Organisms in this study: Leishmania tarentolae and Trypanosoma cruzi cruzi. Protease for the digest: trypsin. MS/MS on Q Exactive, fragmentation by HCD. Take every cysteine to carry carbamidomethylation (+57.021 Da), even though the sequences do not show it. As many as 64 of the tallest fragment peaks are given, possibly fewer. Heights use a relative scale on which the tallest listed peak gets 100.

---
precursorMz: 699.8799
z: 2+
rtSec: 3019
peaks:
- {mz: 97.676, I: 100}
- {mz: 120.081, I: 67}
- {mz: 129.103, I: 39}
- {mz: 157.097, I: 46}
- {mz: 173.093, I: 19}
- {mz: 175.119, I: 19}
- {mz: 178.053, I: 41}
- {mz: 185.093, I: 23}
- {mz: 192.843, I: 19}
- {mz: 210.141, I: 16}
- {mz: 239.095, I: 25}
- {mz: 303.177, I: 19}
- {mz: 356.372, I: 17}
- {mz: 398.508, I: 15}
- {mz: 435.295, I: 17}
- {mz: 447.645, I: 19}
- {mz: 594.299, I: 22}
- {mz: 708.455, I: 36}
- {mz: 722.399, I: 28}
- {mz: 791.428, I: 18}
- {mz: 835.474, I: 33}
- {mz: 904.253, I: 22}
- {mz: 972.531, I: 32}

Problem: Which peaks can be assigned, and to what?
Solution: y(1) at 175.119, y(2) at 303.177, y(4) at 594.299, y(5) at 722.399, y(6) at 835.474, y(7) at 972.531, b(2) at 185.093, a(2) at 157.097

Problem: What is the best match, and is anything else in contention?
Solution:
1. SPLEHIKYQQR, probability 99%

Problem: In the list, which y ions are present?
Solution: y1, y2, y4, y5, y6 and y7.

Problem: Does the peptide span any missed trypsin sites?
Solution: 1 found, after K7.